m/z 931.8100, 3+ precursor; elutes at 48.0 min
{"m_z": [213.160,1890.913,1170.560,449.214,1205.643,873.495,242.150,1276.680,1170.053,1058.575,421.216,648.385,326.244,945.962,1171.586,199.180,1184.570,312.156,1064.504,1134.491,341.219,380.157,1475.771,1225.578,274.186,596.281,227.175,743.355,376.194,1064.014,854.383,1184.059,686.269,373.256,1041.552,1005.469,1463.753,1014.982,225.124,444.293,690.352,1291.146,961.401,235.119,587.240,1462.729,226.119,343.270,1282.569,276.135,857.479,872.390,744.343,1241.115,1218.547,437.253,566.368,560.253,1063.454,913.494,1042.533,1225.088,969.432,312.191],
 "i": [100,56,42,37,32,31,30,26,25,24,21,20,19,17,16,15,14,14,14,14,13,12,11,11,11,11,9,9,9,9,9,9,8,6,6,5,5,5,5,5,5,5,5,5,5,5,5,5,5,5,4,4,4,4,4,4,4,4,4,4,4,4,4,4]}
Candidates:
- VILQPDVHPGNC(+57.02)WAFQGPQGFAVVR with an M+1 precursor, probability 90%
Mods: carbamidomethylation on C12
Chemical formula: C128H190N36O33S
Calculated mass: 2791.4017 Da
Explained intensity: 70%
Bond coverage: 13 of 24
Protein match: SUN domain-containing protein 2 (SUN2, Q9UH99)
Position in protein: 590-614
Species: Homo sapiens
Labelled peaks:
199.180 → int IL-CO
213.160 → b2
226.119 → int QP
227.175 → int IL
235.119 → int HP
242.150 → int LQ
274.186 → y2
276.135 → int FQ
312.156 → int PDV
326.244 → b3
373.256 → y3
437.253 → y8(2+)
444.293 → y4
449.214 → int PDVH
648.385 → y6
686.269 → int PGNC(+57.02)WA
873.495 → y8
913.494 → y9-NH3
945.962 → y17(2+)
1041.552 → y10-NH3
1058.575 → y10
1064.014 → y19(2+)
1064.504 → b19-NH3(2+)
1170.053 → y21(2+)
1170.560 → y21(2+)+i
1205.643 → y11
1225.088 → y22-H2O(2+)
1225.578 → y22-NH3(2+)
1276.680 → y12
1890.913 → y17

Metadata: The specimen is from Homo sapiens. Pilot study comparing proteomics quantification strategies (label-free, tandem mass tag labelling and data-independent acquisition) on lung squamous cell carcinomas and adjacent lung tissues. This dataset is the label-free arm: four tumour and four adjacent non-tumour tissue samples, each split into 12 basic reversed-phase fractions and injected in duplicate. Sample details: material: lung tissue; clinical group: lung squamous cell carcinoma tumor; method: label-free LC-MS/MS, Q Exactive, basic reversed-phase fractionation; fraction: bRPLC fraction 06. The peptides result from digestion with trypsin. Frag. method: HCD.